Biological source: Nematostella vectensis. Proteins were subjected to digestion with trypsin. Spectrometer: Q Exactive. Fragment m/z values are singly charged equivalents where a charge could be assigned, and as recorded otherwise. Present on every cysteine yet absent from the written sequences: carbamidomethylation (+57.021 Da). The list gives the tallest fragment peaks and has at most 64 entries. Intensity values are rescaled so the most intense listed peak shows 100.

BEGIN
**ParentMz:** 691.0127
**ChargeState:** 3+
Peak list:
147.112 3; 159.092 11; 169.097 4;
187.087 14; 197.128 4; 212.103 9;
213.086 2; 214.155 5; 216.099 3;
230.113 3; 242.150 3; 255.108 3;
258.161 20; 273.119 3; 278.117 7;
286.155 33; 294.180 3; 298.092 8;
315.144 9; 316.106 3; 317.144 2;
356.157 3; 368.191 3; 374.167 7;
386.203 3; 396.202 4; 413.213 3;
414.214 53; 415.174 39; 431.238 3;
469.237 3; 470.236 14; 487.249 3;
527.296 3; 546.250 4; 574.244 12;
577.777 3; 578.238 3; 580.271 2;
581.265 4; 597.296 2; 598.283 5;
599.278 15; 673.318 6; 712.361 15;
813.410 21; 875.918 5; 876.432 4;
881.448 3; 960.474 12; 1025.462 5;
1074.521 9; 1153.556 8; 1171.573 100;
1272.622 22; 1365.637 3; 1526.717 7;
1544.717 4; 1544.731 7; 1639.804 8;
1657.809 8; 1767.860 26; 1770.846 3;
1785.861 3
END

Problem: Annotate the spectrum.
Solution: y1 +K (147.112), y3 +HE (413.213), y4 +G (470.236), y5 +E (599.278), y6 +L (712.361), y7 +T (813.410), y8 +F (960.474), y9 +N (1074.521), y10 +P (1171.573), y11 +T (1272.622), y14 +GSQ (1544.731), y15 +L (1657.809), y16 +Q (1785.861), b2 +VW (286.155), b3 +Q (414.214), b4 +L (527.296), y5-H2O (581.265), y10-H2O (1153.556), y10-NH3²⁺ (577.777), y14-H2O (1526.717), y15-H2O (1639.804), y16-H2O (1767.860), b3-H2O (396.202), a2 (258.161), int. PN (212.103), int. QL-CO (214.155), int. SQ (216.099), int. QT (230.113), int. QL (242.150), int. GSQ-H2O (255.108), int. GSQ (273.119), int. WQ (315.144), int. SQT (317.144), int. GSQT (374.167), int. QLGS (386.203), imm(W) (159.092)

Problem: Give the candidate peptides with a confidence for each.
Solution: VWQLGSQTPNFTLEGHEK - 99%

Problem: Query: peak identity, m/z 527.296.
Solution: The annotation at m/z 527.296 is b4, which stands for the first 4 residues (VWQL), charge 1+.

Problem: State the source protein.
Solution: Coatomer subunit beta' (NEMVEDRAFT_v1g239070, A7RL77), residues 169 to 186.

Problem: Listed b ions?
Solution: b2, b3 and b4.

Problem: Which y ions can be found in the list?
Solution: y1, y3, y4, y5, y6, y7, y8, y9, y10, y11, y14, y15 and y16.